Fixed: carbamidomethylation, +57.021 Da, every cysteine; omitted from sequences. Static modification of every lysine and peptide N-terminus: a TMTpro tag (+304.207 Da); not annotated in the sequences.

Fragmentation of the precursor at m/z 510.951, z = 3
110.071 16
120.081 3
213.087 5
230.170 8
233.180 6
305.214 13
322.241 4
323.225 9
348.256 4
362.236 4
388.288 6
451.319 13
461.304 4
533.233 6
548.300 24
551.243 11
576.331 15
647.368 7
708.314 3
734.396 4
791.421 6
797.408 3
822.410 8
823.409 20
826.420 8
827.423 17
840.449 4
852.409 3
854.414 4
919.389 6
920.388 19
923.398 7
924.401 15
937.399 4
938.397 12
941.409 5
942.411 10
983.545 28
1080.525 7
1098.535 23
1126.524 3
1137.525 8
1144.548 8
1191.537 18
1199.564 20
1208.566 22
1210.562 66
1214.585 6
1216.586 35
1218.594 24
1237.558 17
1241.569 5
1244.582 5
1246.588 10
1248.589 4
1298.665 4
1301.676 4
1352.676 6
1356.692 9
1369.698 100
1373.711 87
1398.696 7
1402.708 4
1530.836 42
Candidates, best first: unknown

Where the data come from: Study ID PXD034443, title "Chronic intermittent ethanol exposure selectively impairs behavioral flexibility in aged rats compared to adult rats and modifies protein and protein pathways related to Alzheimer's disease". The sample was sourced from Rattus norvegicus. The sample: material: hippocampus; time: aged (70 weeks old at start); tmt mix: ethanol gavage and water gavage rats; fraction: 20. Protein cleavage by trypsin. Recorded on Q Exactive HF.